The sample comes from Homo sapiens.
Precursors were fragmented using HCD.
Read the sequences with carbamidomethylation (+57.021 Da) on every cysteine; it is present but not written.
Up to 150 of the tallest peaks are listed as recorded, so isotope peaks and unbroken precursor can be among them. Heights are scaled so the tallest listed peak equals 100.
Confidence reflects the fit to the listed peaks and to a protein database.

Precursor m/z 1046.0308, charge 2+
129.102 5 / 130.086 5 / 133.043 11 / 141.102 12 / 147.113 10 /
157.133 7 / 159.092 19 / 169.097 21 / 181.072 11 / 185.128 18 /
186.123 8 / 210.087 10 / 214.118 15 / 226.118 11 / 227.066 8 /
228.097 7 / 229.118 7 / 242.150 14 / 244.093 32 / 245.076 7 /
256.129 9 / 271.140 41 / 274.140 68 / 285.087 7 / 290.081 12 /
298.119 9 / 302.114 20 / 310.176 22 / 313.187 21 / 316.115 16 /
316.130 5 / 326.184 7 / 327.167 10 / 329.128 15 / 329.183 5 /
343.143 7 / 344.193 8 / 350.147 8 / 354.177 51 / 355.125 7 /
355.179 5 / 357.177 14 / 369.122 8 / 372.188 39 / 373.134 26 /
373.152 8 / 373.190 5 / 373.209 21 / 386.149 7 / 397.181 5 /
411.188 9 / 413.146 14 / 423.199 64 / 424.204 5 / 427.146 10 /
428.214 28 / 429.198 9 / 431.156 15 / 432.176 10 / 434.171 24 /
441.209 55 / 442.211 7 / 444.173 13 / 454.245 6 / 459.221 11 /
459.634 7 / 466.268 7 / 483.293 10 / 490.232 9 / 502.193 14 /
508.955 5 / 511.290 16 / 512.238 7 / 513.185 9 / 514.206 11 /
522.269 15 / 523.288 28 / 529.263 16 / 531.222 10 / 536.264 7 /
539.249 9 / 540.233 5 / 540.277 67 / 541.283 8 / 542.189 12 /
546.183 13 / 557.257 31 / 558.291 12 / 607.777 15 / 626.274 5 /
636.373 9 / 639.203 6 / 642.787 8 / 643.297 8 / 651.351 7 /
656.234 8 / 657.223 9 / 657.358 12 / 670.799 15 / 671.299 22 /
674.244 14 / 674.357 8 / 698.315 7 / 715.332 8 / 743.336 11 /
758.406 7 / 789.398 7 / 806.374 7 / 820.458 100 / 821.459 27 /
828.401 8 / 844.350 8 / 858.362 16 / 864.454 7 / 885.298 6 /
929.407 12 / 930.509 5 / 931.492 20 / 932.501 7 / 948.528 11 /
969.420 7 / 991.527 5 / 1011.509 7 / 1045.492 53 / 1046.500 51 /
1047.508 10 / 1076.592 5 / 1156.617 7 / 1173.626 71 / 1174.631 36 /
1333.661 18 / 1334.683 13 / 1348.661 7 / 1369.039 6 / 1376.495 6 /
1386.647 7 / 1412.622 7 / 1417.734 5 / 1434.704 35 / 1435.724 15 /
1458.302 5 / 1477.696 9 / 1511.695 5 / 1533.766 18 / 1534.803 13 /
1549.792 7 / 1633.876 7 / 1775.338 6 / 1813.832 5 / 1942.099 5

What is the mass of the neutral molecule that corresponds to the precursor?
The neutral mass is 2090.047 Da, from (m/z − 1.00728) × 2.

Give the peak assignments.
147.113 y1 +K, 310.176 y2 +Y, 466.268 y4 +GV, 523.288 y5 +G, 636.373 y6 +L, 820.458 y8 +PS, 1173.626 y11 +PQQ, 1333.661 y12 +C, 1434.704 y13 +T, 1533.766 y14 +V, 214.118 b2 +[+43.0058]-GI, 271.140 b3 +G, 372.188 b4 +T, 459.221 b5 +S, 558.291 b6 +V, 657.358 b7 +V, 758.406 b8 +T, 129.102 y1-H2O, 130.086 y1-NH3, 930.509 y9-H2O, 931.492 y9-NH3, 354.177 b4-H2O, 441.209 b5-H2O, 540.277 b6-H2O, 186.123 a2, 344.193 a4, 386.149 int CPQ, 511.290 int PSLGGV, 514.206 int CPQQ, 651.351 int PQQPSL, 133.043 imm(C(cam)), 355.179 b4-H2O 13C, 373.190 b4 13C, 442.211 b5-H2O 13C, 541.283 b6-H2O 13C, 821.459 y8 13C, 932.501 y9-NH3 13C, 1174.631 y11 13C

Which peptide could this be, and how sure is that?
[+43.0058]-GIGTSVVTCPQQPSLGGVYK
Confidence in the match: very strong, 99%

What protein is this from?
Nicotinate phosphoribosyltransferase (NAPRT, Q6XQN6), residues 377 to 396.

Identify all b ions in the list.
b2, b3, b4, b5, b6, b7 and b8.

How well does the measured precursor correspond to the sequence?
Computed m/z 1046.0306, giving +0.2 ppm error.

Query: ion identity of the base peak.
Peak m/z 820.458 -> y8: the last 8 residues (PSLGGVYK), charge 1+.